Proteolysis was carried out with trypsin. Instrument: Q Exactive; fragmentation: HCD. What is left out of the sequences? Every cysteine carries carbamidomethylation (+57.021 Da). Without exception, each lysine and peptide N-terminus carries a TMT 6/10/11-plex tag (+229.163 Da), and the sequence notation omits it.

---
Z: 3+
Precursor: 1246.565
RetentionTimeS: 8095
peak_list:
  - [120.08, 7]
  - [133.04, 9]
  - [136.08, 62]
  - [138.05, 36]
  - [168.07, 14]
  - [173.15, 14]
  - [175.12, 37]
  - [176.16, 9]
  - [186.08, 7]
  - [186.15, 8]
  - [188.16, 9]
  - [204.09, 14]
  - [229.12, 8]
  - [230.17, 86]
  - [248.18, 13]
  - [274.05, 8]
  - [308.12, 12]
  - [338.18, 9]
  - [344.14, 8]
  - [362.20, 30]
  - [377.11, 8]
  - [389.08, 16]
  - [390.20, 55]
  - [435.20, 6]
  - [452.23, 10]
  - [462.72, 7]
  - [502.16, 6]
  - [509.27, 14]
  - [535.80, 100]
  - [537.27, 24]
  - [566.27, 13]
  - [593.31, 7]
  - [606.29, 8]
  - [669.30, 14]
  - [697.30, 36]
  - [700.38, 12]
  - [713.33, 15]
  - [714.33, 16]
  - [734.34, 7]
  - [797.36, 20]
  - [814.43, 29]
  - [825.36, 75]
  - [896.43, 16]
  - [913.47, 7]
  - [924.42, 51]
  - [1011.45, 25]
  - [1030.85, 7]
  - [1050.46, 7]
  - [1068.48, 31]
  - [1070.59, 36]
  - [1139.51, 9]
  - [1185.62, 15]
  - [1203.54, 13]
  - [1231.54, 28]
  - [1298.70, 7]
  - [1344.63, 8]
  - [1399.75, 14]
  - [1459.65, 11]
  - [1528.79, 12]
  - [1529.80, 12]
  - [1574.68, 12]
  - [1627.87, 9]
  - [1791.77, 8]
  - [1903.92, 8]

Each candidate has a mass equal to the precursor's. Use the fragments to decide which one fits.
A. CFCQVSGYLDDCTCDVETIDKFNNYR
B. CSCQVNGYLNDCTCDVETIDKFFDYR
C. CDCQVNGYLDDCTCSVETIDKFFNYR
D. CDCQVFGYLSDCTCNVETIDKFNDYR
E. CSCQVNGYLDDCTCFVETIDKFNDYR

Selected: A, CFCQVSGYLDDCTCDVETIDKFNNYR. The counts of b and y ions that match are 26 for A, 3 for B, 4 for C, 7 for D and 5 for E.

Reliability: 99%
Peak identities: y1 = 175.12, y2 = 338.18, y3 = 452.23, y4 = 566.27, y5 = 713.33, y6 = 1070.59, y6++ = 535.80, y7 = 1185.62, y7++ = 593.31, y8 = 1298.70, y9 = 1399.75, y9++ = 700.38, y10 = 1528.79, y11 = 1627.87, y11++ = 814.43, b1 = 390.20, b2 = 537.27, b3 = 697.30, b4 = 825.36, b5 = 924.42, b6 = 1011.45, b7 = 1068.48, b8 = 1231.54, b9 = 1344.63, b10 = 1459.65, b11 = 1574.68, y3-NH3 = 435.20, b7-H2O = 1050.46, a1 = 362.20, a2 = 509.27, a3 = 669.30, a4 = 797.36, a5 = 896.43, a8 = 1203.54, int LD = 229.12, int SGY = 308.12, int LDD = 344.14, int DCT = 377.11, imm. F = 120.08, imm. C(cam) = 133.04, imm. Y = 136.08, cleaved tag = 230.17, y10 isotope = 1529.80